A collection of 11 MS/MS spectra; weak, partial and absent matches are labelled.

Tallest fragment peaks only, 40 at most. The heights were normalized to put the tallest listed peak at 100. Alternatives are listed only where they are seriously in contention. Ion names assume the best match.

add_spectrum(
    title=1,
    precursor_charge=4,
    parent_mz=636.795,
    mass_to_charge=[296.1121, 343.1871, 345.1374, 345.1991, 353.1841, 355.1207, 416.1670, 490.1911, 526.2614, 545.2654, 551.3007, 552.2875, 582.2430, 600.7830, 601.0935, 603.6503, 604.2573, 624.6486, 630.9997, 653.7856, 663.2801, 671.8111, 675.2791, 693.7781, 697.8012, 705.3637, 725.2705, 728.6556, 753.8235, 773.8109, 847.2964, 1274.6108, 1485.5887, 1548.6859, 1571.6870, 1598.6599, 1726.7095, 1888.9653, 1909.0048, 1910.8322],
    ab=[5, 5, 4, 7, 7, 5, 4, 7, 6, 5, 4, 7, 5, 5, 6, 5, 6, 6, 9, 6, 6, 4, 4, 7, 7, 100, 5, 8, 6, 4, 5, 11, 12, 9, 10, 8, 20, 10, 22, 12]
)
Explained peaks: 353.1841 -> y7++, 653.7856 -> b11-H2O++, 705.3637 -> y7+, 847.2964 -> b7+, 1726.7095 -> b14+
Candidates:
1. HEAYGEC[Carbamidomethyl]YKVSC[Carbamidomethyl]LEIP[Oxidation]GPHGPK (very low)
2. HEAYGEC[Carbamidomethyl]YKVSC[Carbamidomethyl]LEIPGP[Oxidation]HGPK (very low)
3. HEAYGEC[Carbamidomethyl]YKVSC[Carbamidomethyl]LEIPGPHGP[Oxidation]K (very low)
Measured neutral mass: 2543.151 Da

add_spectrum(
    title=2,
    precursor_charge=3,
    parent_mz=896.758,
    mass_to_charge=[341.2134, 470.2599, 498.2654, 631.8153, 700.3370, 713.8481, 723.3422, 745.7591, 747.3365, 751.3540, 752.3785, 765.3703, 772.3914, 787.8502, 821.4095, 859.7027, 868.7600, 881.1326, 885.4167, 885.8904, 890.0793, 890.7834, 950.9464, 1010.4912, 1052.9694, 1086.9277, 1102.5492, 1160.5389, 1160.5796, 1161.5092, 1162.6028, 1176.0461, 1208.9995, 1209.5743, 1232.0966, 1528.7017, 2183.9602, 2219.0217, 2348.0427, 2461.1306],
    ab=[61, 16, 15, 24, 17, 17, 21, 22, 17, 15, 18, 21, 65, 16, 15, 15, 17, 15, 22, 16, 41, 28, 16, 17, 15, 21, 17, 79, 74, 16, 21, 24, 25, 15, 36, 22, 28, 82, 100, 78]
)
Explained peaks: no ion series assigned
Candidates: unidentified
Measured neutral mass: 2687.252 Da

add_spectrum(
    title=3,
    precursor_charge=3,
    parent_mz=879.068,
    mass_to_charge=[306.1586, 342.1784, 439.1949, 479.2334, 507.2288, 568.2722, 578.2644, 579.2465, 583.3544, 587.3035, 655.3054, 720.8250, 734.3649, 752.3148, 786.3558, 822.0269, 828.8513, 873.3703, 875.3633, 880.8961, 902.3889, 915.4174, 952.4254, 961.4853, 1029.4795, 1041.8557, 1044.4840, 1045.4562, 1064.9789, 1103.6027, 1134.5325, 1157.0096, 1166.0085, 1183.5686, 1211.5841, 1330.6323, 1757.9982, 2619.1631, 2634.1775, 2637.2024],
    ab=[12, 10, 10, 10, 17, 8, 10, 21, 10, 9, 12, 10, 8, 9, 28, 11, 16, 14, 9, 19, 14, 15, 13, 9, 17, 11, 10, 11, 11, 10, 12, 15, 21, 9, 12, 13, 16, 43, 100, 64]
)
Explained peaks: 306.1586 -> y2+, 479.2334 -> a5+, 507.2288 -> b5+, 578.2644 -> b6+, 734.3649 -> b8+, 786.3558 -> y6+, 828.8513 -> y13-H2O++, 961.4853 -> b10+, 1029.4795 -> y17++, 1045.4562 -> y8+, 1064.9789 -> y18++, 1157.0096 -> b21-NH3++, 1211.5841 -> b12+, 1330.6323 -> b13-H2O+
Candidates:
1. PGQSHAGVVQYSHNQMQEHVDMR (high)
Molecular formula: C109H167N37O36S2; Intensity explained: 28%; Measured neutral mass: 2634.182 Da

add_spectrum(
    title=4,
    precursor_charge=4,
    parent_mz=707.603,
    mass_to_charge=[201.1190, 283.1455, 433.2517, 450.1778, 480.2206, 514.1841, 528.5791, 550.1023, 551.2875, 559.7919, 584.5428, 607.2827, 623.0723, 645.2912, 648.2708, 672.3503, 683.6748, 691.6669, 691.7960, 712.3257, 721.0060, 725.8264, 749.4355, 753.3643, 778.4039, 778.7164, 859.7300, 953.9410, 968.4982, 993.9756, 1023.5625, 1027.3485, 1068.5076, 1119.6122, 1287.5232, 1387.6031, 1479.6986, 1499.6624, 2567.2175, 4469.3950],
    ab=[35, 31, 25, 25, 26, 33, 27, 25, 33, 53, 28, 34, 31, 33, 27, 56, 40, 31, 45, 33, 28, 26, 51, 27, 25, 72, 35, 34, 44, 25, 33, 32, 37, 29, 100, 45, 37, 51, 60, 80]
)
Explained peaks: 551.2875 -> y10-NH3++, 559.7919 -> y10++, 749.4355 -> y6+, 1287.5232 -> b12+, 1499.6624 -> b14+, 2567.2175 -> y24+
Candidates:
1. LFYAPTSGGPEELVPIPGNTNYAILR with a calcium ion in place of two protons (+37.947 Da) (unlocalised) (low)
Measured neutral mass: 2826.383 Da

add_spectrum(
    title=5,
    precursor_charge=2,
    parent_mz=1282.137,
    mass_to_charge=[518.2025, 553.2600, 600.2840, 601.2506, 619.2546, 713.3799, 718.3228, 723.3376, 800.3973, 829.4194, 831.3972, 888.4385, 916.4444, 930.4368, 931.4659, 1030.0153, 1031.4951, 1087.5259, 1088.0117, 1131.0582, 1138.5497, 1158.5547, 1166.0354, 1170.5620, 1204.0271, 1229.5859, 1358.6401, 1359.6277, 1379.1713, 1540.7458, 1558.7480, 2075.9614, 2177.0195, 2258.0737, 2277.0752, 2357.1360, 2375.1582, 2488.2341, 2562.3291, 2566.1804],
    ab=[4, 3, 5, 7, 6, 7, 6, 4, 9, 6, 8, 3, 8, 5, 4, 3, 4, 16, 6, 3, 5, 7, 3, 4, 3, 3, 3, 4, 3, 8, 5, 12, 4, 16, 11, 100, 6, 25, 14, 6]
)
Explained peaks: 713.3799 -> b8+, 888.4385 -> y9-H2O+, 1087.5259 -> b12+, 1158.5547 -> b13+, 1229.5859 -> b14+, 1358.6401 -> b15+, 1540.7458 -> b17-H2O+, 1558.7480 -> b17+, 2075.9614 -> b22+, 2258.0737 -> b24-H2O+, 2357.1360 -> b25-H2O+, 2375.1582 -> b25+, 2488.2341 -> b26+
Candidates:
1. TGPAATTLSDTAAAESLVDSSEVTVIG (high)
Molecular formula: C107H179N27O45; Intensity explained: 59%; Measured neutral mass: 2562.259 Da

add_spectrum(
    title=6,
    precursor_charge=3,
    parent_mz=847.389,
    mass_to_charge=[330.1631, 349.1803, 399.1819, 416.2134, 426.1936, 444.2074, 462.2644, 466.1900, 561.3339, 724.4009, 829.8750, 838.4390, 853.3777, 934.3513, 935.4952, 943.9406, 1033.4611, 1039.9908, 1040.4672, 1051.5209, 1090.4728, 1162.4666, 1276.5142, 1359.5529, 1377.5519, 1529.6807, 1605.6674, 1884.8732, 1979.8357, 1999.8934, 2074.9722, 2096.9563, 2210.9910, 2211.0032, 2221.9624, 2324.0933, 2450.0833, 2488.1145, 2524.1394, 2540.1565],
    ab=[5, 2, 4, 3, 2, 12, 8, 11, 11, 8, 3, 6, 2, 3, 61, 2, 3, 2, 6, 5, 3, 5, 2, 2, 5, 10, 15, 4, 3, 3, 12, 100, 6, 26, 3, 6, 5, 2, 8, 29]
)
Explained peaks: 330.1631 -> b3+, 349.1803 -> y3+, 416.2134 -> a4+, 426.1936 -> b4-H2O+, 444.2074 -> b4+, 462.2644 -> y4+, 561.3339 -> y5+, 724.4009 -> y6+, 838.4390 -> y7+, 935.4952 -> y8+, 1040.4672 -> y19-NH3++, 1359.5529 -> b13-H2O+, 1377.5519 -> b13+, 1529.6807 -> y14+, 1605.6674 -> b15+, 1884.8732 -> y17+, 1979.8357 -> b18+, 1999.8934 -> y18+, 2096.9563 -> y19+, 2210.9910 -> y20+, 2324.0933 -> y21+, 2540.1565 -> parent+
Candidates:
1. TDLNPDNLQGGDDLDPNYVLSSR and a sodium ion in place of a proton (+21.982 Da), position not fixed by the fragments (high)
Measured neutral mass: 2539.145 Da

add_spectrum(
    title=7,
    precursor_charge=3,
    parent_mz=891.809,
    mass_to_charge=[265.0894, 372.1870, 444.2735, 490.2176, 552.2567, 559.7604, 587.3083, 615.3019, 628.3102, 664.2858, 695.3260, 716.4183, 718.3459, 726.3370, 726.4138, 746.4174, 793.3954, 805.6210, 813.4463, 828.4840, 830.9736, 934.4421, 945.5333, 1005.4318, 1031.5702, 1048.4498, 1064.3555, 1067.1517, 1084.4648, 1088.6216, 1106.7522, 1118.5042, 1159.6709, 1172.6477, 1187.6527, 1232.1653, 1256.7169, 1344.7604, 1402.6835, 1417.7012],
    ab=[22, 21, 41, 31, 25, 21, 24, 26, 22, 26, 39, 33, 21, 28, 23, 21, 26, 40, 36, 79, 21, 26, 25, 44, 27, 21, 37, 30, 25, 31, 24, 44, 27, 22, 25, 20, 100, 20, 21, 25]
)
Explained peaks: 444.2735 -> y4+, 726.3370 -> b7+, 828.4840 -> y8+, 1005.4318 -> b9+, 1088.6216 -> y10+, 1118.5042 -> b10+, 1159.6709 -> y11+, 1187.6527 -> y22++, 1256.7169 -> y12+, 1417.7012 -> b13+
Candidates:
1. NANPSELEQIVLSPAFILAAESLPK, carrying a sodium ion in place of a proton (+21.982 Da) at an undetermined site (low)
Measured neutral mass: 2672.405 Da

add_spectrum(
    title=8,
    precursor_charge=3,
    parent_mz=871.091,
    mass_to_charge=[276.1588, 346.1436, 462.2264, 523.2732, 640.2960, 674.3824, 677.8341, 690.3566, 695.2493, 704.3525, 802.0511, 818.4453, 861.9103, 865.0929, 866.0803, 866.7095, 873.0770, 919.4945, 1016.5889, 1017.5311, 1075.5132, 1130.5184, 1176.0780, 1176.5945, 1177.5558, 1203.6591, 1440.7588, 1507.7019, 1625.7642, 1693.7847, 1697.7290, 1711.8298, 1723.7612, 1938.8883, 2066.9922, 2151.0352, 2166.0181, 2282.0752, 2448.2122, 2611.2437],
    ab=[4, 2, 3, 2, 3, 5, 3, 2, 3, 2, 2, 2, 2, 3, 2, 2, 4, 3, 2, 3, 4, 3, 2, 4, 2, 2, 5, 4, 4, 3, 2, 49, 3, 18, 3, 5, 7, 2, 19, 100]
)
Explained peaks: 462.2264 -> y4+, 640.2960 -> b11++, 674.3824 -> b6+, 704.3525 -> y6+, 865.0929 -> parent-H2O+++, 1075.5132 -> b18++, 1176.0780 -> y20++, 1507.7019 -> b13+, 1693.7847 -> b14+, 2448.2122 -> y21+, 2611.2437 -> parent+
Candidates:
1. YPALTKPENQDIDWTLLEGETR and a sodium ion in place of a proton (+21.982 Da), position not fixed by the fragments (low)
Measured neutral mass: 2610.251 Da

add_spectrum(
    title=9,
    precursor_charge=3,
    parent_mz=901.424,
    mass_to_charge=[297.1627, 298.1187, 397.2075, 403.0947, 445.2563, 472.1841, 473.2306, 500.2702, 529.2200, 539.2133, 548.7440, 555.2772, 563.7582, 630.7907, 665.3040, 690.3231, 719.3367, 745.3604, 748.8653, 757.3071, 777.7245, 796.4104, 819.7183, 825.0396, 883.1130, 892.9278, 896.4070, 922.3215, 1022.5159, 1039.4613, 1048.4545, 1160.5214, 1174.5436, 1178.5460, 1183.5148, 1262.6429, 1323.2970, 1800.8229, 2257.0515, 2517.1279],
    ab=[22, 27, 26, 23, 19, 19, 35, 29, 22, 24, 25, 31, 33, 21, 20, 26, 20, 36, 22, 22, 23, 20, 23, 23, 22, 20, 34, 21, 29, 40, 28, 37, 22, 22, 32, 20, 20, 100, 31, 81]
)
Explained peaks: no ion series assigned
Candidates: unassigned
Measured neutral mass: 2701.250 Da

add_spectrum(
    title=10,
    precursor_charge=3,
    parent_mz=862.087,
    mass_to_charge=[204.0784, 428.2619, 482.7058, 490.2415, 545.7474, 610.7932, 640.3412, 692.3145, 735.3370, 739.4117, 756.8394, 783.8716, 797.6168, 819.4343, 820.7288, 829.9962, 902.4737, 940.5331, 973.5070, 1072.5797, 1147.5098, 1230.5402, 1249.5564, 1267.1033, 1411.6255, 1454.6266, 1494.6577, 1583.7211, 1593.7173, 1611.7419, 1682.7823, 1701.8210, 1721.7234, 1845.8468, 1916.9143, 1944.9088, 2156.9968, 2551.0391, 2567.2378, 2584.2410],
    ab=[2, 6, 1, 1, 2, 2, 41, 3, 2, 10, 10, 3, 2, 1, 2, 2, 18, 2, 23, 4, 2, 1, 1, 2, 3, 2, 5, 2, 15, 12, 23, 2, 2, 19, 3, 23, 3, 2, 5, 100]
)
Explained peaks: 428.2619 -> y4+, 545.7474 -> b9++, 640.3412 -> y6+, 739.4117 -> y7+, 756.8394 -> b13++, 902.4737 -> y8+, 973.5070 -> y9+, 1072.5797 -> y10+, 1147.5098 -> b10+, 1230.5402 -> b11-H2O+, 1411.6255 -> b12+, 1494.6577 -> b13-H2O+, 1593.7173 -> b14-H2O+, 1611.7419 -> b14+, 1682.7823 -> b15+, 1845.8468 -> b16+, 1916.9143 -> a17+, 1944.9088 -> b17+, 2156.9968 -> b19+, 2584.2410 -> parent+
Candidates:
1. KTHIQDN[Deamidated]HDGTYTVAYVPDVPGR (moderate)
2. KTHIQ[Deamidated]DNHDGTYTVAYVPDVPGR (very low)
Measured neutral mass: 2583.239 Da

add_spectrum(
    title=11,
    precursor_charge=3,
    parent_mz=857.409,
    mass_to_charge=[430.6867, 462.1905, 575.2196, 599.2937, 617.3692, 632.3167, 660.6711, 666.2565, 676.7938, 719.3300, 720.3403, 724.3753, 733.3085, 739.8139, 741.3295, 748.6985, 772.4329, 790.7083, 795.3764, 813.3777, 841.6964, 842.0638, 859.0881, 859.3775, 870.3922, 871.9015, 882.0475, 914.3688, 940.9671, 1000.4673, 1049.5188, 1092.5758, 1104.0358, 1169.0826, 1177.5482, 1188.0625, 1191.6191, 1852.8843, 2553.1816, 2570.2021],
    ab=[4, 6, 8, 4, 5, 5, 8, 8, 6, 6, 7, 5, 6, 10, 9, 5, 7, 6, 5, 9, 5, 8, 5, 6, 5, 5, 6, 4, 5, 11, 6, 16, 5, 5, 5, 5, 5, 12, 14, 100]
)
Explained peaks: 719.3300 -> y7+, 739.8139 -> b15++, 790.7083 -> y23+++, 795.3764 -> b9-H2O+, 813.3777 -> b9+, 870.3922 -> b10+, 1049.5188 -> y20++, 1092.5758 -> y10+, 1191.6191 -> y11+, 2570.2021 -> parent+
Candidates:
1. AEQGSGPVSGEKDVVFLIDGSEGVR, carrying a calcium ion in place of two protons (+37.947 Da) at an undetermined site (low)
Measured neutral mass: 2569.205 Da

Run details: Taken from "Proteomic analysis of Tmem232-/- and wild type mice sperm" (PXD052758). The sample was sourced from Mus musculus. Peptides were generated by digestion with trypsin. Instrument for these spectra: timsTOF Pro. Fragment peaks have been charge-reduced to 1+ wherever their charge could be determined.